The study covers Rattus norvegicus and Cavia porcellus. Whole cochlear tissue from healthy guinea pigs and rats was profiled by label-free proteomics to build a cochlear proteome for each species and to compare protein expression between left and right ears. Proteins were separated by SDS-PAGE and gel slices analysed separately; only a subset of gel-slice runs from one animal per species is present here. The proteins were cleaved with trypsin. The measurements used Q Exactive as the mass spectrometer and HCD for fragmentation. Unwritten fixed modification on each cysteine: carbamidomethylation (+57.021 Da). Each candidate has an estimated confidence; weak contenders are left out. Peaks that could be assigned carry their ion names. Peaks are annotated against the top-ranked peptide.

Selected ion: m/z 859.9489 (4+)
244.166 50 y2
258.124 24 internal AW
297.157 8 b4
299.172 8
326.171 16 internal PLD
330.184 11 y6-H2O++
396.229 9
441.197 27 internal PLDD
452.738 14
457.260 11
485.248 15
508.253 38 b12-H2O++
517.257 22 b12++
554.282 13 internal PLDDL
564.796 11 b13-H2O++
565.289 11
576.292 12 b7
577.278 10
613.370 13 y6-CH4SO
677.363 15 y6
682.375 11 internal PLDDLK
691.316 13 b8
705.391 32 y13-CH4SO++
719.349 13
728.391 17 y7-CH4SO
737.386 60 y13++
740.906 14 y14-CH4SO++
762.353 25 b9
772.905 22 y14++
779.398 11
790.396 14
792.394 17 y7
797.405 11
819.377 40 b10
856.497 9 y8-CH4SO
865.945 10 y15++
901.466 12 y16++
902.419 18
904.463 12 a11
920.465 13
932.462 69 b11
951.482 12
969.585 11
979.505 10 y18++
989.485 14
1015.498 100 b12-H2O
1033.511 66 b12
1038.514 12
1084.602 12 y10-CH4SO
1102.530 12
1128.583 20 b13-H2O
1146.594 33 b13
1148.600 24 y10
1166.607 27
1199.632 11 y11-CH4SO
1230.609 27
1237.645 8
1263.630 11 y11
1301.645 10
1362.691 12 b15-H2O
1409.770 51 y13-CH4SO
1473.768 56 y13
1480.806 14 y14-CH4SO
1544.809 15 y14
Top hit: GPAAAAHDAGITIFSVGVAWAPLDDLKDM[+15.9949]ASKPK 0.99
Modifications: oxidation on M29; Chemical formula: C154H242N40O47S; Monoisotopic mass: 3435.7497 Da; Precursor error: +4.9 ppm; Intensity explained: 78%; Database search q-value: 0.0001; Neutral mass: 3435.766 Da; Order taken from the database: G1-A4, A5-H7, F14-V16, G17-V18, P22-L23, D25-K27, M29-K32, P33-K34